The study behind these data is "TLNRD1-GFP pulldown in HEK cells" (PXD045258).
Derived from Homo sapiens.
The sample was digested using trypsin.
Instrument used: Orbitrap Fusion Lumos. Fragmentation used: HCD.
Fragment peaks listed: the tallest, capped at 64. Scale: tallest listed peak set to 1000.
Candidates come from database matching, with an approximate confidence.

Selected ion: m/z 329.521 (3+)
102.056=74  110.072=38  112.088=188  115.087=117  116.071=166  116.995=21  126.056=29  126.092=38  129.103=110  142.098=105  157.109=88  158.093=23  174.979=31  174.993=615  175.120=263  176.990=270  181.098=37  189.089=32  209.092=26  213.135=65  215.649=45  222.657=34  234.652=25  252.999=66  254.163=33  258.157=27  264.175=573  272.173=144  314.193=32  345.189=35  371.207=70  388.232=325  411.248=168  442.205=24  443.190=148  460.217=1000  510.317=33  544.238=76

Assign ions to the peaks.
[(112.09, "imm R-NH3"), (116.07, "y_1"), (189.09, "internal-TS"), (254.16, "y_2-H2O"), (258.16, "b_2"), (264.18, "y_4++"), (272.17, "y_2"), (345.19, "b_3"), (371.21, "internal-DVR"), (411.25, "y_3-NH3"), (442.21, "b_4-H2O"), (443.19, "b_4-NH3"), (460.22, "b_4"), (510.32, "y_4-NH3")]

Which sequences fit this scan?
RTSDVRRP
Estimated confidence: very strong
Close rivals: none close

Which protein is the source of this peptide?
Keratin, type I cytoskeletal 13 (KRT13, P13646), residues 451 to 458.

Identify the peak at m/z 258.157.
m/z 258.157, ion b_2, the first 2 residues (RT), charge 1+.